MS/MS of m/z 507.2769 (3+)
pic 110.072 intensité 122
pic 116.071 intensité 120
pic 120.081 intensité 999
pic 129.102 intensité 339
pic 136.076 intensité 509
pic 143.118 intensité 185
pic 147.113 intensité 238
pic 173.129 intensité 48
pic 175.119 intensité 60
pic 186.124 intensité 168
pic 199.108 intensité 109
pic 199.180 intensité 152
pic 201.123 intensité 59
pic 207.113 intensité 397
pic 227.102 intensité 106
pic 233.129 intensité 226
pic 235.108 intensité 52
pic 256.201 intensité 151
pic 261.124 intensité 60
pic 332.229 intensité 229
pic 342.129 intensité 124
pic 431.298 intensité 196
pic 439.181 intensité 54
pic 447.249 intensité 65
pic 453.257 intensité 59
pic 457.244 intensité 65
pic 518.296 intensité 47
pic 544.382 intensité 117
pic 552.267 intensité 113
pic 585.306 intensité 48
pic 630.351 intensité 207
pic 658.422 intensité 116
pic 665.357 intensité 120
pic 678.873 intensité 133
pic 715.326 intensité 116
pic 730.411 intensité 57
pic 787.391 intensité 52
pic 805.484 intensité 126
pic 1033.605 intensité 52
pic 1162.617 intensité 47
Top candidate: YPPEDIFNLVGKK (high, 99%)
Molecular formula: C72H110N16O20
Calculated monoisotopic mass: 1518.8082 Da
Precursor error: +0.4 ppm
Matched intensity: 69%
Bond coverage: 9 of 12
Source protein: N-acetylneuraminate-9-phosphate synthase (NANS, Q9NR45)
Assigned peaks: 120.081 F immonium; 129.102 y1-H2O; 136.076 Y immonium; 147.113 y1; 186.124 int GK; 199.108 int PE-CO; 227.102 int PE; 233.129 a2; 261.124 b2; 332.229 y3; 342.129 int PED; 431.298 y4; 439.181 int PPED; 544.382 y5; 552.267 int PPEDI; 630.351 y11++; 658.422 y6; 678.873 y12++; 715.326 b6; 805.484 y7; 1033.605 y9

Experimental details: Sample from Homo sapiens. The sample: run type: fraction series; strain: Hep3B; material: cells; health: hepatocellular carcinoma; method: Q Exactive, data-dependent LC-MS/MS; fraction: fraction 12. Tandem mass spectra were obtained by HCD.